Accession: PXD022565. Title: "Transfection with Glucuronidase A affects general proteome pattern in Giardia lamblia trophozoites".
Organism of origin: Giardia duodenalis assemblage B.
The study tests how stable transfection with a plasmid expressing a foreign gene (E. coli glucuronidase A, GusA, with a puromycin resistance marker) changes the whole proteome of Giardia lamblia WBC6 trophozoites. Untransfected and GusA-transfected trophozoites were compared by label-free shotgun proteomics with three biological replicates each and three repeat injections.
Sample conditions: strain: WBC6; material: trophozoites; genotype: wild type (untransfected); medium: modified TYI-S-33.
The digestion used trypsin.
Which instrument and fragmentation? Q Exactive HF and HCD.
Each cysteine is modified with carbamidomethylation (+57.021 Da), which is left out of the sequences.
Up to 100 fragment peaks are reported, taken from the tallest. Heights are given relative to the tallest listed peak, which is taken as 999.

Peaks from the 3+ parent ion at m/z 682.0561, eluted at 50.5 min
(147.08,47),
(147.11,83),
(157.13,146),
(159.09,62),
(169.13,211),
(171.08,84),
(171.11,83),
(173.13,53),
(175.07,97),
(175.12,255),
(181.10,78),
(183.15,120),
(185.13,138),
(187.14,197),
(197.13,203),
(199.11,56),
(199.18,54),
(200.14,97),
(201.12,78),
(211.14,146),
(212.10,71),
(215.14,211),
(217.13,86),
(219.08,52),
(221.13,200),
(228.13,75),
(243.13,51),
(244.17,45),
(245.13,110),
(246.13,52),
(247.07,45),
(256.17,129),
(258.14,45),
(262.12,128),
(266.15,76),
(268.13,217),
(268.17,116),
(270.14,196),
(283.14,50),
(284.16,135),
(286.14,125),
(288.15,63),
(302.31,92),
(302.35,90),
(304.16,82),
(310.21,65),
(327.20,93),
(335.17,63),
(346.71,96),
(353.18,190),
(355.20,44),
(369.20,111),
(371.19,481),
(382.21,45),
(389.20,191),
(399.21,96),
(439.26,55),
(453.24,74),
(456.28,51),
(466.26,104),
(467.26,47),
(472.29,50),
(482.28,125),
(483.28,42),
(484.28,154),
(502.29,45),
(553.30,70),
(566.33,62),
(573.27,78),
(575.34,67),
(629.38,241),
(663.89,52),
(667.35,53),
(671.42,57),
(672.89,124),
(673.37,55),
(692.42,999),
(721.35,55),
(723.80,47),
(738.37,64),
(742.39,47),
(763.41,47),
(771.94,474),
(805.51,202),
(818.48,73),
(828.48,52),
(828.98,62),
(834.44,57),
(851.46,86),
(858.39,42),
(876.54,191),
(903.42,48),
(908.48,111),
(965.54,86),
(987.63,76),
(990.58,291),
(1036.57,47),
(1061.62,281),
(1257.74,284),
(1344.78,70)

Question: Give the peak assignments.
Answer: 175.12 = y(1)+ +R; 369.20 = y(3)+ +GH; 482.28 = y(4)+ +L; 692.42 = y(6)+ +PI; 346.71 = y(6)++; 805.51 = y(7)+ +L; 876.54 = y(8)+ +A; 990.58 = y(9)+ +N; 1061.62 = y(10)+ +A; 1257.74 = y(12)+ +PV; 629.38 = y(12)++; 1344.78 = y(13)+ +S; 672.89 = y(13)++; 771.94 = y(15)++ +PT; 828.48 = y(16)++ +L; 175.07 = b(2)+ +SS; 288.15 = b(3)+ +L; 389.20 = b(4)+ +T; 502.29 = b(5)+ +L; 663.89 = y(13)-H2O++; 270.14 = b(3)-H2O+; 371.19 = b(4)-H2O+; 484.28 = b(5)-H2O+; 1036.57 = b(11)-H2O+; 147.08 = a(2)+; 157.13 = internal AL-CO; 169.13 = internal PV-CO; 171.11 = internal VA; 173.13 = internal SL-CO; 181.10 = internal PT-H2O; 183.15 = internal LP-CO; 185.13 = internal AL; 187.14 = internal LT-CO; 197.13 = internal PV; 199.11 = internal PT; 201.12 = internal SL; 211.14 = internal LP; 215.14 = internal LT; 266.15 = internal SPV-H2O; 268.13 = internal PTS-H2O; 268.17 = internal PVA; 284.16 = internal SPV; 286.14 = internal PTS; 355.20 = internal SPVA; 382.21 = internal PVAN; 453.24 = internal PVANA; 553.30 = internal PTSPVA; 566.33 = internal PVANAL; 828.98 = y(16)++ isotope

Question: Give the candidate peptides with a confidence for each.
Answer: SSLTLPTSPVANALPILGHR (confident, 99%)

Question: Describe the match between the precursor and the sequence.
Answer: The calculated m/z comes out at 682.0565, for an error of -0.6 ppm.

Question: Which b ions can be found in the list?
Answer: b2, b3, b4 and b5.

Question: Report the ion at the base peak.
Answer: The ion y(6)+ gives the peak at m/z 692.42; it corresponds to the last 6 residues (PILGHR), charge 1+.

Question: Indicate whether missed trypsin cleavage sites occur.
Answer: Zero missed sites.